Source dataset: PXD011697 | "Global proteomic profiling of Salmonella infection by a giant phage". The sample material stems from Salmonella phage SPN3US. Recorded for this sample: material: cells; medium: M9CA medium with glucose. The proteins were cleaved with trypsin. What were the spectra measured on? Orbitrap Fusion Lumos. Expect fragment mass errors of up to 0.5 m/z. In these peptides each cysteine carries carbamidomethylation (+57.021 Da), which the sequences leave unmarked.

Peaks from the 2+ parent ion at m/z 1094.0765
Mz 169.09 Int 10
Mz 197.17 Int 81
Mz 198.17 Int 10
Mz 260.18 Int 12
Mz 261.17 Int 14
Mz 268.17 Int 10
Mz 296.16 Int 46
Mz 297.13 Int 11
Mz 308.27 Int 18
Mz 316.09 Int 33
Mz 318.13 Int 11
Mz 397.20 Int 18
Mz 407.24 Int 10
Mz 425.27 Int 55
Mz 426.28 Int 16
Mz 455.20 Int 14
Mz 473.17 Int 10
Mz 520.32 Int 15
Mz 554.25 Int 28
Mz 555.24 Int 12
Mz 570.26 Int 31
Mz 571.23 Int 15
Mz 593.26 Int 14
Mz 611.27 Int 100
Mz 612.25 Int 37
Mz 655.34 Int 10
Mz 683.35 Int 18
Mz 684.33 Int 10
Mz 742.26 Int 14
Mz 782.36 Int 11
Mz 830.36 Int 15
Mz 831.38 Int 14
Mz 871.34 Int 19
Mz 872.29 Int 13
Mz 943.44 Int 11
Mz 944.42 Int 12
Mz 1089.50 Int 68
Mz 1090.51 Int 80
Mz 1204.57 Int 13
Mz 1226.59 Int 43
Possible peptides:
1. [Delta:H(2)C(2)]-LGVEEGMELNPPIFDLFLK [0.90]
Modifications: an acetaldehyde adduct on the N-terminus; Error: +2.3 ppm; Intensity explained: 60%; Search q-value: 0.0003; Neutral mass: 2186.138 Da
Explained peaks:
b6: 611.27
b2: 197.17
y9: 1089.50
b4: 425.27
b3: 296.16
b6 isotope: 612.25
b5: 554.25
b8: 871.34
a4: 397.20
b4 isotope: 426.28
y4: 520.32
b7: 742.26
b6-H2O: 593.26
b8 isotope: 872.29
b5 isotope: 555.24
y2: 260.18
y6: 782.36
y3 or b4-H2O: 407.24
a2: 169.09
a3: 268.17